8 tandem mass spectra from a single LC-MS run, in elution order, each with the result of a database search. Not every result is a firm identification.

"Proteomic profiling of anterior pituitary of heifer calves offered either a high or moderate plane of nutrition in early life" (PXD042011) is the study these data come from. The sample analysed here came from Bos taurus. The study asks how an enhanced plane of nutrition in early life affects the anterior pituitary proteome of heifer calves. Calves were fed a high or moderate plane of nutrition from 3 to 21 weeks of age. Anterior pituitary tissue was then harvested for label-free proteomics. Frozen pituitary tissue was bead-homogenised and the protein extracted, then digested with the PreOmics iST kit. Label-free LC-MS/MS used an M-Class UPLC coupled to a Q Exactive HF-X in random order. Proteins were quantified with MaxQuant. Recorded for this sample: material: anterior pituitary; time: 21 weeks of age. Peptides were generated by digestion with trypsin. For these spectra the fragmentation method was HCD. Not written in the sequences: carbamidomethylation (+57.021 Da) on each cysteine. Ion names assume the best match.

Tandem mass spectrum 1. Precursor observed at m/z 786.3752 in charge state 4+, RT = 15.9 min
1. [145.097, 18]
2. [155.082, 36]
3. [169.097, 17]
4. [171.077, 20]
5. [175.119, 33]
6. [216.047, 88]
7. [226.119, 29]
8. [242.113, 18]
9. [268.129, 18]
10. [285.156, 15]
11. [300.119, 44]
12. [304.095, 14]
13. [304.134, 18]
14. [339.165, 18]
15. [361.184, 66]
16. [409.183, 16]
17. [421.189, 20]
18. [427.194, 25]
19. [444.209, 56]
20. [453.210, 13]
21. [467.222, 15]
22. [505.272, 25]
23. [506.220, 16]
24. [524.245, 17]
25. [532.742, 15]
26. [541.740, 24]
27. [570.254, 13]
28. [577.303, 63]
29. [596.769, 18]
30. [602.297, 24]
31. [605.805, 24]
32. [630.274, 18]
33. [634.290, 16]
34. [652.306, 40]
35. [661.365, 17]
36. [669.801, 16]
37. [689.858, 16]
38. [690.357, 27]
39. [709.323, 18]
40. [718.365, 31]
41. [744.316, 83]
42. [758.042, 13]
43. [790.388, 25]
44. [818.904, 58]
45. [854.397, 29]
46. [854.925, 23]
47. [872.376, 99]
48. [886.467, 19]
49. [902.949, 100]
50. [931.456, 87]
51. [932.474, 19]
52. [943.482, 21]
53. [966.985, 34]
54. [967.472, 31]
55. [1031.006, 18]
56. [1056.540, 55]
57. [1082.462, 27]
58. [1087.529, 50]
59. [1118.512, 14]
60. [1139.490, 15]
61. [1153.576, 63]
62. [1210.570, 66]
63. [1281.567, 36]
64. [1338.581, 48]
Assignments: none made
Assignment: unidentified

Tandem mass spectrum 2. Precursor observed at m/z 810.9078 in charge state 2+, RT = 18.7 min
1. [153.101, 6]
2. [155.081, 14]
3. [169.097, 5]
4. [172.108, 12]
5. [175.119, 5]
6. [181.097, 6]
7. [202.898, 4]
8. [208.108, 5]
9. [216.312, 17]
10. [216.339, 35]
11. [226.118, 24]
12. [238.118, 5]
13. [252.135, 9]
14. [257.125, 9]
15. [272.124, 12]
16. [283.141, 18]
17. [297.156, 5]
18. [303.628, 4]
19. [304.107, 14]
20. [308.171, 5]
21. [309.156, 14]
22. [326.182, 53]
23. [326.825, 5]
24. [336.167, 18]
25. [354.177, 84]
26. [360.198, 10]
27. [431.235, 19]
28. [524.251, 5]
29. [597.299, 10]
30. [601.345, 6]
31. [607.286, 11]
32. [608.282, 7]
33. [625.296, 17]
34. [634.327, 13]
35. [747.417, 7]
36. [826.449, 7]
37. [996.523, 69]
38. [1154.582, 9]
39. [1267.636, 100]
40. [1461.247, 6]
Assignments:
175.119	y1 +R
1154.582	y13
1267.636	y14 +P[+15.9949]
634.327	y14^2+
297.156	b4
354.177	b5 +G
336.167	b5-18
172.108	a3
326.182	a5
226.118	internal GAP
283.141	internal GPQ
Assignment: AGAPGP[+15.9949]AGAIGPQGP[+15.9949]SGAR (15%); alternatively AGAPGP[+15.9949]AGAIGP[+15.9949]QGPSGAR (15%); alternatively PGGPPGAPSPERSTSAR (10%)

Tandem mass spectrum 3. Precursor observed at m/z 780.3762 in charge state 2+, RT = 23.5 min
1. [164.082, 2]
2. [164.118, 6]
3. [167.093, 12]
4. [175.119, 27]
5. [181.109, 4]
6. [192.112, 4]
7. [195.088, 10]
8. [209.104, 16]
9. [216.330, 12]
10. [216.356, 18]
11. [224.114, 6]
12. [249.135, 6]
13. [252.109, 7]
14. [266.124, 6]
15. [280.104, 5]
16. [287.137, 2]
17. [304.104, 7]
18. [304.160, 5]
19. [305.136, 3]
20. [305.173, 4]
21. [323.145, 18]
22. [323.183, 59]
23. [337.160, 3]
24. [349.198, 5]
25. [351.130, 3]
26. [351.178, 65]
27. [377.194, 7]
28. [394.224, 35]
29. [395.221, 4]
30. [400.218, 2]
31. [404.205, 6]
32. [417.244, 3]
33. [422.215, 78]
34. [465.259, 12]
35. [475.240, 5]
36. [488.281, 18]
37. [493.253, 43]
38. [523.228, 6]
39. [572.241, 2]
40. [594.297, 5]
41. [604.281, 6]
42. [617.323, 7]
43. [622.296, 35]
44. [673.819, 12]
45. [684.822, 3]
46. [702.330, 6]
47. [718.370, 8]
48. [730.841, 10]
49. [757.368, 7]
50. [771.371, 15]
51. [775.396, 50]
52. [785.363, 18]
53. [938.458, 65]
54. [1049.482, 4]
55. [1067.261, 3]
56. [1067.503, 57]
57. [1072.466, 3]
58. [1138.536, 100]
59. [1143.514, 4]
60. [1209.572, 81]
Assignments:
175.119	y1 +R
304.160	y2 +E
417.244	y3 +L
488.281	y4 +A
617.323	y5 +E
718.370	y6 +T
775.396	y7 +G
938.458	y8 +Y
1067.503	y9 +E
1138.536	y10 +A
1209.572	y11 +A
673.819	y12^2+ +H
702.330	y13^2+ +G
730.841	y14^2+ +G
351.178	b4
422.215	b5 +A
493.253	b6 +A
622.296	b7 +E
785.363	b8 +Y
1072.466	b11 +GTE
1143.514	b12 +A
287.137	y2-17
400.218	y3-17
1049.482	y9-18
404.205	b5-18
475.240	b6-18
604.281	b7-18
323.183	a4
465.259	a6
594.297	a7
771.371	precursor-18^2+
167.093	internal GH-28
181.109	internal HA-28
195.088	internal GH
209.104	internal HA
252.109	internal GGH
266.124	internal GHA
323.145	internal GGHA
337.160	internal GHAA
Assignment: VGGHAAEYGTEALER (75%)

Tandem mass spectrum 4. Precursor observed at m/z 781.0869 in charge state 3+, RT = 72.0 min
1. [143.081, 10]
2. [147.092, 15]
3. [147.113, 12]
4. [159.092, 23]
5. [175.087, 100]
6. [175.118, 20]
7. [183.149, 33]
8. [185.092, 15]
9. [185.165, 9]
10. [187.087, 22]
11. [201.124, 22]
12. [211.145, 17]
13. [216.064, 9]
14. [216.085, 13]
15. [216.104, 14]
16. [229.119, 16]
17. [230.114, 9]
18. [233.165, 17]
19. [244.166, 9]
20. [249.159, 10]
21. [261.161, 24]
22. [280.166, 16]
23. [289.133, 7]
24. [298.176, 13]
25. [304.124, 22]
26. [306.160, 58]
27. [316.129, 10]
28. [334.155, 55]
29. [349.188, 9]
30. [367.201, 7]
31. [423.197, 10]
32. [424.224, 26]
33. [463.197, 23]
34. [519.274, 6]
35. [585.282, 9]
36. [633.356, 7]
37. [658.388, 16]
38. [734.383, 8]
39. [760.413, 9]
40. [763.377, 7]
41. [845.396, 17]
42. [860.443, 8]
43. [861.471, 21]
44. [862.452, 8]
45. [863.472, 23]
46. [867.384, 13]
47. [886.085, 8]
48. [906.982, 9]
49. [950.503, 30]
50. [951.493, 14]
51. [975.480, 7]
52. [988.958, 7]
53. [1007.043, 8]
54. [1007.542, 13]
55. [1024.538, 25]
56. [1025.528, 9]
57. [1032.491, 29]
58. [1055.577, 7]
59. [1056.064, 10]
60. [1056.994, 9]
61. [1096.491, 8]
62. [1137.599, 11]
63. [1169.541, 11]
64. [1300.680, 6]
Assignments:
147.113	y1 +K
349.188	y3 +AM
734.383	y7
862.452	y8 +Q
863.472	y16^2+
906.982	y17^2+ +S
950.503	y18^2+ +S
1007.043	y19^2+ +L
1055.577	y20^2+ +P
143.081	b2 +AA
230.114	b3 +S
1007.542	y19^2+ isotope
Assignment: AASPLSSPELRPSALQGLSQAMK via the M+2 peak (90%)
Theoretical neutral mass: 2338.2315 Da

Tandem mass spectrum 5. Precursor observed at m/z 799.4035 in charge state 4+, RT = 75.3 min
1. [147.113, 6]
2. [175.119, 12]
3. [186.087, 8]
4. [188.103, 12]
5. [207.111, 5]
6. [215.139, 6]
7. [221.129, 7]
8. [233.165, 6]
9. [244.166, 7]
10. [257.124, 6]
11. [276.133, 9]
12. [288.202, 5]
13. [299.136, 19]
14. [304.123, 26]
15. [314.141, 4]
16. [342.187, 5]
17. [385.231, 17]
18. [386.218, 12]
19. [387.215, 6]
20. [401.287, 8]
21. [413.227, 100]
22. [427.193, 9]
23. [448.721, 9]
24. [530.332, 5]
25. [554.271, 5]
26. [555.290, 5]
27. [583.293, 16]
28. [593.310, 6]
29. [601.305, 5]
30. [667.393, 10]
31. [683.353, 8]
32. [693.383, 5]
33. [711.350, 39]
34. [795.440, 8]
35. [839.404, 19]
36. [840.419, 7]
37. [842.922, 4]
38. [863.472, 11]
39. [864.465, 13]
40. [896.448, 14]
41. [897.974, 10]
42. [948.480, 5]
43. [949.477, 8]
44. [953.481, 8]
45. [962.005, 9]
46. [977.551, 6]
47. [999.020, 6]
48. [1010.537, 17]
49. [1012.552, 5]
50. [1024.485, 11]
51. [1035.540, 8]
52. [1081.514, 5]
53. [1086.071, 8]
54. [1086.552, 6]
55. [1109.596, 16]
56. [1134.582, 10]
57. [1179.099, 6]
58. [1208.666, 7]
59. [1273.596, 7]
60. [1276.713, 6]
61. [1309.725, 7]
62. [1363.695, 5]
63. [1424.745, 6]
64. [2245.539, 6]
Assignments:
175.119	y1 +R
288.202	y2 +L
401.287	y3 +I
530.332	y4 +E
667.393	y5 +H
795.440	y6 +Q
1010.537	y8 +NT
1109.596	y9 +V
1208.666	y10 +V
1309.725	y11 +T
1424.745	y12 +D
897.974	y15^2+ +QEL
962.005	y16^2+ +Q
1035.540	y17^2+ +F
1086.071	y18^2+ +T
342.187	b4
413.227	b5 +A
583.293	b7 +P[+15.9949]G
711.350	b8 +Q
839.404	b9 +Q
896.448	b10 +G
448.721	b10^2+
1024.485	b11 +Q
953.481	y16-17^2+
554.271	b12-18^2+
385.231	a5
186.087	internal GQ
257.124	internal QQ
276.133	internal FQ
299.136	internal P[+15.9949]GQ
427.193	internal P[+15.9949]GQQ
Assignment: RGAGAP[+15.9949]GQQGQTFQQELDTVVNTQHEILR (75%)

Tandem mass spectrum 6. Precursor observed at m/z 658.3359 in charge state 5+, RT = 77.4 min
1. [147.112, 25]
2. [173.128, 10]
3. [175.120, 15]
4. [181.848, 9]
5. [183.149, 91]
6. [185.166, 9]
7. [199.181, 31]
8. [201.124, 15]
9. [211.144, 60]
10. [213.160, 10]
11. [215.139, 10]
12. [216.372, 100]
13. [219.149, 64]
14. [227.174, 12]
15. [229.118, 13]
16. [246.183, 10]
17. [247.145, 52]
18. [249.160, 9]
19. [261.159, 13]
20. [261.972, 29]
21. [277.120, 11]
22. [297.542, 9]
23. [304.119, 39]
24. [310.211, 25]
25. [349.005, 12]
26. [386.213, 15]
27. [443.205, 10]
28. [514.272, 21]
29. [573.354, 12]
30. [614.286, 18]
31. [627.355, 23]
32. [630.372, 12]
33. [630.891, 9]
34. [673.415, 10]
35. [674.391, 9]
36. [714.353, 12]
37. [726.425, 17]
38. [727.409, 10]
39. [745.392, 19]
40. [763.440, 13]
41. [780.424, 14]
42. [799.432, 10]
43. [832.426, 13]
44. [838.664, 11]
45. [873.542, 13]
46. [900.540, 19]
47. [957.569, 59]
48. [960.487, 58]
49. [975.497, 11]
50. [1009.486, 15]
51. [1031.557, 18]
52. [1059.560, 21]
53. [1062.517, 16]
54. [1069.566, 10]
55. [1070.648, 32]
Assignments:
175.120	y1 +R
614.286	y5
975.497	y8 +YVV
1062.517	y9 +S
714.353	y12^2+ +DLH
1009.486	y17^2+
573.354	b5
630.372	b6 +G
745.392	b7 +D
832.426	b8 +S
960.487	b9 +Q
1059.560	b10 +V
Assignment: GRIFVGDSQVPIVFENTDLHSYVVMNHGR via the M+1 peak (90%)
Theoretical neutral mass: 3285.6353 Da; Organism: Bos taurus

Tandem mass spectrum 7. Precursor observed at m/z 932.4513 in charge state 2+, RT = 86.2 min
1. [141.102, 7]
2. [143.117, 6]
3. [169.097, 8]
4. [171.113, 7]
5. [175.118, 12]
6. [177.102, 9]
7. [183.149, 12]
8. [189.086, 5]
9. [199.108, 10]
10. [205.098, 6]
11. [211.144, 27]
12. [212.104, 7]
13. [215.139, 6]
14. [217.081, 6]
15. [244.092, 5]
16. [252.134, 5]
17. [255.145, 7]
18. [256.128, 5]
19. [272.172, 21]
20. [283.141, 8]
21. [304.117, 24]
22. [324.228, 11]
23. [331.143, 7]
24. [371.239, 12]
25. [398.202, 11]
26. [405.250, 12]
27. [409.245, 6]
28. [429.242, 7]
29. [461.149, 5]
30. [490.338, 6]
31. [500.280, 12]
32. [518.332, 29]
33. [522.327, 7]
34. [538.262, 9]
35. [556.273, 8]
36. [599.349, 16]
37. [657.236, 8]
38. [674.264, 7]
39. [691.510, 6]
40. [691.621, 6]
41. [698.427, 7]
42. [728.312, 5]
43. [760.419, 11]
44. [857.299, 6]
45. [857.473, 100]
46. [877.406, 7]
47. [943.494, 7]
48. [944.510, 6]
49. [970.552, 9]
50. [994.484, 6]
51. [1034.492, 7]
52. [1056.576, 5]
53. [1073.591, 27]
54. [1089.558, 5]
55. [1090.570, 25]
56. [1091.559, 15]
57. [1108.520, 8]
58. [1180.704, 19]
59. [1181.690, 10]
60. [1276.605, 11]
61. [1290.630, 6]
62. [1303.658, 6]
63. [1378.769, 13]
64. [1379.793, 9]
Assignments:
175.118	y1 +R
272.172	y2 +P
371.239	y3 +V
500.280	y4 +E
599.349	y5 +V
698.427	y6 +V
943.494	y8 +NM
1090.570	y9 +F
1303.658	y11 +NV
674.264	b6
255.145	y2-17
657.236	b6-17
Assignment: VDSEENVFNMVVEVPR via the M+1 peak (99%)
Theoretical neutral mass: 1861.8880 Da; Organism: Bos taurus

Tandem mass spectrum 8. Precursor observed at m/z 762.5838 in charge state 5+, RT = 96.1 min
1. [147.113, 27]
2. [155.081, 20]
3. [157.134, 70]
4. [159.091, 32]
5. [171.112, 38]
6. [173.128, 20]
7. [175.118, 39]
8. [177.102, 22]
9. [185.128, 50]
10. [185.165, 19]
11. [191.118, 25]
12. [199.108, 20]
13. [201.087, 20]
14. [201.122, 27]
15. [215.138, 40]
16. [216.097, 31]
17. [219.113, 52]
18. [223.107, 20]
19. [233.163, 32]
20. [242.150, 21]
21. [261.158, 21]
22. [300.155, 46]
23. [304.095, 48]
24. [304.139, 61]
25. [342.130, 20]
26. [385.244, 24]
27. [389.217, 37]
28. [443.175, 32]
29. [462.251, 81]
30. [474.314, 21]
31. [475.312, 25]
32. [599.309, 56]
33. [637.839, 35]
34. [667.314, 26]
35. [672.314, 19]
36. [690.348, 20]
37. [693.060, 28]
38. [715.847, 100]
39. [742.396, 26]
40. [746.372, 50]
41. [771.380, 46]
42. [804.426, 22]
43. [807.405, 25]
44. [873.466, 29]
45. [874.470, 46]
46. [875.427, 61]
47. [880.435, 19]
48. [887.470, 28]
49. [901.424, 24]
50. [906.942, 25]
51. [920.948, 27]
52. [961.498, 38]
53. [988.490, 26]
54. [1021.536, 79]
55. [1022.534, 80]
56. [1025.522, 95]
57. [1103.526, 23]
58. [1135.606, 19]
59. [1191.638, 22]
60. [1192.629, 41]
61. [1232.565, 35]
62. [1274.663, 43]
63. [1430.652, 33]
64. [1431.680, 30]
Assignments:
175.118	y1 +R
462.251	y4 +GVM
599.309	y5 +H
746.372	y6 +F
875.427	y7 +E
988.490	y8 +L
1103.526	y9 +D
1232.565	y10 +E
667.314	y11^2+ +T
1430.652	y12 +P
715.847	y12^2+
185.128	b2 +LA
300.155	b3 +D
887.470	b15^2+
1025.522	b17^2+ +FE
157.134	a2
443.175	internal PTED
159.091	imm W
Assignment: LADIIQHWNANRLDLFEISQPTEDLEFHGVMR via the M+1 peak (90%)
Theoretical neutral mass: 3806.8839 Da; Organism: Bos taurus